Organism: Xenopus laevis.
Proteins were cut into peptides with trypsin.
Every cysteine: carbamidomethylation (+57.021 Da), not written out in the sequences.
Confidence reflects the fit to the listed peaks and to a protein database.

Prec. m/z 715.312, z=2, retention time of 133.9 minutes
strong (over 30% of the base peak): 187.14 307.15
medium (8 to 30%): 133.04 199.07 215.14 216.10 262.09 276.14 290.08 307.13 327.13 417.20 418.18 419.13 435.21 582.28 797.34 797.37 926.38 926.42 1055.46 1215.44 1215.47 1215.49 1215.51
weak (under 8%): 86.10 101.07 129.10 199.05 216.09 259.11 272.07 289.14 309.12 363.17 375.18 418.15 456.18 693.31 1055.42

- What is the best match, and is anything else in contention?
  TLCEESQFQCK - confident, 99%

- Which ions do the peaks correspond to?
  y2 307.15, y3 435.21, y4 582.28, y6 797.37, y7 926.42, y8 1055.46, y9 1215.47, b2 215.14, b3 375.18, y1-H2O 129.10, y2-H2O 289.14, y3-H2O 417.20, y3-NH3 418.18, y5-NH3 693.31, a2 187.14, SQ internal 216.10, CE-CO internal 262.09, CE-H2O internal 272.07, QF internal 276.14, CE internal 290.08, SQF internal 363.17, CEE internal 419.13, Imm-L/I 86.10, Imm-Q 101.07, Imm-C(cam) 133.04

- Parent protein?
  Very low-density lipoprotein receptor isoform X1 (vldlr.L, A0A1L8HY46), residues 30 to 40.

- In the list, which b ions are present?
  b2 and b3.